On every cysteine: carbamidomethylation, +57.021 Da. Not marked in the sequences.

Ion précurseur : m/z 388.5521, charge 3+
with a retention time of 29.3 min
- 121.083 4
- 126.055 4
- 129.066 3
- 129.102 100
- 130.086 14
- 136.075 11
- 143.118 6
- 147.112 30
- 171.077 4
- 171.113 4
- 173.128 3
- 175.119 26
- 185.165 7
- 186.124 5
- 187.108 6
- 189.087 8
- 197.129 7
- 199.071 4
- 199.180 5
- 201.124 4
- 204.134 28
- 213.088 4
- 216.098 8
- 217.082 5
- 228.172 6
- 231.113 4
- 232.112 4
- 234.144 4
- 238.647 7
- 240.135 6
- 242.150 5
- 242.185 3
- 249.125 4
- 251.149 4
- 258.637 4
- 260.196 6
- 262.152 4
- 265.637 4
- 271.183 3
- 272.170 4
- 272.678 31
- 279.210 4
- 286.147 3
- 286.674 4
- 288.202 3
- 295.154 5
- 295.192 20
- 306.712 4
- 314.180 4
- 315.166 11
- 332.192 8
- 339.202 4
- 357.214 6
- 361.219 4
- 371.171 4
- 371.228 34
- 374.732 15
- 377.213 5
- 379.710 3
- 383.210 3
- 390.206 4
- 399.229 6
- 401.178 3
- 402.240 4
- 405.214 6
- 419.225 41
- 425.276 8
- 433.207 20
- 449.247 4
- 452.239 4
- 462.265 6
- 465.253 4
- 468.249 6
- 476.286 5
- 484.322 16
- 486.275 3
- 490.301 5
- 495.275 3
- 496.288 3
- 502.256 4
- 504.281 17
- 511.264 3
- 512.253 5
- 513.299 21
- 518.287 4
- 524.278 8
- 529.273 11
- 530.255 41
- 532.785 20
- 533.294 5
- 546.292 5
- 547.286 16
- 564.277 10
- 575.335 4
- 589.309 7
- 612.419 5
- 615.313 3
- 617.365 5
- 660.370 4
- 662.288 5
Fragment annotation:
  129.102 y1-H2O+
  130.086 y1-NH3+
  147.112 y1+
  186.124 y2-H2O+
  187.108 y2-NH3+
  204.134 y2+
  228.172 b2+
  314.180 y3-H2O+
  315.166 y3-NH3+
  332.192 y3+
  339.202 b3-H2O+
  357.214 b3+
  401.178 int(QSQG)
  405.214 int(KEF)
  419.225 y4+
  476.286 a4+
  486.275 b4-H2O+
  504.281 b4+
  524.278 y9-NH3++
  529.273 y5-H2O+
  530.255 y5-NH3+
  532.785 y9++
  547.286 y5+
  617.365 b5+
  660.370 y6+
Peptide call: VKEFLQSQGK
Confidence in the match: 99%
Modified residues: none
Chemical formula: C52H86N14O16
Theoretical neutral mass: 1162.6346 Da
Error: -0.1 ppm
Neutral mass: 1162.634 Da

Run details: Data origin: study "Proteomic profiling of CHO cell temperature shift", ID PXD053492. Biological source: Cricetulus griseus. The digesting enzyme was trypsin. MS/MS on Orbitrap Eclipse, fragmentation by HCD.